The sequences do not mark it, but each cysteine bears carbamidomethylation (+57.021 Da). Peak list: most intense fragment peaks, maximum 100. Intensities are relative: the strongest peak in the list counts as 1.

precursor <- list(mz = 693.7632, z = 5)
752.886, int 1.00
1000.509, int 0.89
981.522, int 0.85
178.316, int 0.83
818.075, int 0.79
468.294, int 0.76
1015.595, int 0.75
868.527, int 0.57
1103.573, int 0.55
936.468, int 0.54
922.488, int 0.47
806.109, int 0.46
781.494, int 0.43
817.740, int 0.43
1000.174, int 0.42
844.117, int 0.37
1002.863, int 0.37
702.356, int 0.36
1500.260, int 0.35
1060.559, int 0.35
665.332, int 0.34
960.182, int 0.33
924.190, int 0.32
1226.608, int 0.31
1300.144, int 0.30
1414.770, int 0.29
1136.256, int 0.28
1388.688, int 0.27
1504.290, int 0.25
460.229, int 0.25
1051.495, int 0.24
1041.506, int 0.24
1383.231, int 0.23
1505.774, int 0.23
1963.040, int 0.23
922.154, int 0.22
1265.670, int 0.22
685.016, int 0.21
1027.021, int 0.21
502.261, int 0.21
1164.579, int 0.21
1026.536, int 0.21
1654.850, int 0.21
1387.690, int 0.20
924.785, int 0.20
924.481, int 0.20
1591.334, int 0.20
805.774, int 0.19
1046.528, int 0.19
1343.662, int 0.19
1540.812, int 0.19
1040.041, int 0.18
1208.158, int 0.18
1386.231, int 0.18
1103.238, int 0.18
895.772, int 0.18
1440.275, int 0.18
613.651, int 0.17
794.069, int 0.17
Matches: {"SLLHLLSSFSPSQDVYLGRPSLDHPIEATER": "probable"}
Mods: none | Matched intensity: 64% | Backbone bonds with an ion: 14 of 30 | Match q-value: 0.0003 | Source protein: Beta-1,3-N-acetylglucosaminyltransferase radical fringe (RFNG, Q9Y644) | Protein's organism: Homo sapiens | Observed mass: 3463.780 Da
Explained peaks:
| m/z | ion |
|---|---|
| 752.89 | z13 2+ |
| 1000.51 | z27 3+ iso1 |
| 981.52 | c18 2+ |
| 818.08 | z22 3+ iso1 |
| 468.29 | c4 |
| 1015.60 | c9 |
| 868.53 | c8 |
| 1103.57 | c30 3+ iso1 |
| 936.47 | z8 |
| 922.49 | c25 3+ iso1 |
| 806.11 | c22 3+ iso1 |
| 781.49 | c7 |
| 817.74 | z22 3+ |
| 1000.17 | z27 3+ |
| 844.12 | c23 3+ |
| 1002.86 | c27 3+ |
| 702.36 | z6 |
| 1414.77 | c13 |
| 460.23 | z4 |
| 1051.50 | z9 |
| 1505.77 | z13+H |
| 922.15 | c25 3+ |
| 1265.67 | c23 2+ |
| 502.26 | z13 3+ |
| 1164.58 | z10 |
| 924.79 | z25 3+ |
| 805.77 | c22 3+ |
| 1208.16 | c22 2+ |
| 1103.24 | c30 3+ |
| 895.77 | z24 3+ |
| 794.07 | y21 3+ |

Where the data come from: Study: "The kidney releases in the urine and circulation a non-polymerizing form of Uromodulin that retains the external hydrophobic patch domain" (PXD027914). Species sampled: Homo sapiens. Conditions of this sample: method: Orbitrap Fusion Lumos, trypsin digest, EThcD. Proteins were cut into peptides with trypsin. Fragmentation | EThcD.